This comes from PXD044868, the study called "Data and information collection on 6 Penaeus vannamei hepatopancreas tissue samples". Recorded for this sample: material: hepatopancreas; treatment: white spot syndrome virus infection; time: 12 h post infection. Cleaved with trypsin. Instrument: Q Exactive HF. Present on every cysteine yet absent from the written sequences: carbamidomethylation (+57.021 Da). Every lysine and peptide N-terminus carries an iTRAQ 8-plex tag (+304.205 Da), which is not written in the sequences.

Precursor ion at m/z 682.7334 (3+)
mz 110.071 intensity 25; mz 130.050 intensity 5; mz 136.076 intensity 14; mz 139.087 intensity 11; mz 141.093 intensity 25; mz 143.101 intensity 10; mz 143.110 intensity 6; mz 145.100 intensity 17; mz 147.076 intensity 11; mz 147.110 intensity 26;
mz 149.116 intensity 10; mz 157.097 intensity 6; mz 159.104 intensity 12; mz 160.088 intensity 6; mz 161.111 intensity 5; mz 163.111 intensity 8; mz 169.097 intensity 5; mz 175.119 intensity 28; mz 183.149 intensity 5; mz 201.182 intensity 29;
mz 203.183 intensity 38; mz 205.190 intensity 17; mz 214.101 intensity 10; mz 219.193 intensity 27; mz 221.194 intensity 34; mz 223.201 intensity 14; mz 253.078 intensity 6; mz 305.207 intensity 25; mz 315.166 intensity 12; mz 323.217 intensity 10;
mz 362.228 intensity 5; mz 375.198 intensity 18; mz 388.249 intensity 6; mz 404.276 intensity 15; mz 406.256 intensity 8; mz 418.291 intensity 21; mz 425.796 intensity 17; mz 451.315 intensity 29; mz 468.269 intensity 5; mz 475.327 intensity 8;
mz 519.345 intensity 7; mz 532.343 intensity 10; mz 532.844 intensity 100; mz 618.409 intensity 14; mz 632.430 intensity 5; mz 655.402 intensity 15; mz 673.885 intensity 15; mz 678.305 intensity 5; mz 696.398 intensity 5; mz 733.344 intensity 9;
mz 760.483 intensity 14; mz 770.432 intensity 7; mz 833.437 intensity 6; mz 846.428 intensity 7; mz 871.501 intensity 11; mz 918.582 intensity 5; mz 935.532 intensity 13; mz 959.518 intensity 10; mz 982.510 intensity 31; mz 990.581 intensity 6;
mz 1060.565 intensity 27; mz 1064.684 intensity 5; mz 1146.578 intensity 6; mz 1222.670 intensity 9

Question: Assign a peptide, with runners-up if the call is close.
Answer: IKVDPDDGFK
Confidence in the match: confident, 99%

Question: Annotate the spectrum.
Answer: 418.291 b1; 425.796 b2²⁺; 451.315 y1; 475.327 b3²⁺; 532.844 b4²⁺; 655.402 y3; 696.398 b7²⁺; 770.432 y4; 982.510 y6; 1064.684 b4

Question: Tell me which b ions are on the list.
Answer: b1, b2, b3, b4 and b7.

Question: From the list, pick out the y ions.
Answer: y1, y3, y4 and y6.

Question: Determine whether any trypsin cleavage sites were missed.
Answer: 1, located after K2.